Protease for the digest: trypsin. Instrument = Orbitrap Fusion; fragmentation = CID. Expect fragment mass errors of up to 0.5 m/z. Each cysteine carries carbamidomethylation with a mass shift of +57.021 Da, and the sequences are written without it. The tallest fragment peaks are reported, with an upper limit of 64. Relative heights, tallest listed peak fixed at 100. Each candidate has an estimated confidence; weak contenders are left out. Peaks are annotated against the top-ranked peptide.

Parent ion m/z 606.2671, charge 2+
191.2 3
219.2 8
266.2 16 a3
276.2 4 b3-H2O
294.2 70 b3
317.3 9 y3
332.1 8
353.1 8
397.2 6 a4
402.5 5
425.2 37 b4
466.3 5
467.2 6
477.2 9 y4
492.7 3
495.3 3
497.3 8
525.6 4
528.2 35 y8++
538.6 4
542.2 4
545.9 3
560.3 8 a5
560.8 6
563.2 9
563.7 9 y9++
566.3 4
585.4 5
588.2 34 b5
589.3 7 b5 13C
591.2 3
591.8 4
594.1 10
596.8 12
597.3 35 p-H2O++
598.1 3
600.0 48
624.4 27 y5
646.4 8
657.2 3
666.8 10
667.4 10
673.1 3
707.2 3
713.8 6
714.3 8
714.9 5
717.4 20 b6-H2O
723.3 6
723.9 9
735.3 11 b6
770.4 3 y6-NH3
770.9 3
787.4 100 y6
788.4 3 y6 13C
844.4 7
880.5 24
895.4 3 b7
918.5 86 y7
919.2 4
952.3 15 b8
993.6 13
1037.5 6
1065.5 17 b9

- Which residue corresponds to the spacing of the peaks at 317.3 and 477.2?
  The spacing comes out at 159.9. That corresponds to cysteine (C) with carbamidomethylation, residue mass 160.0.

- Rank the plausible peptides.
  #1 [Formyl]-GAHMYFCGLK (confidence 85%)

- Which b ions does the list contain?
  b3, b4, b5, b6, b7, b8 and b9.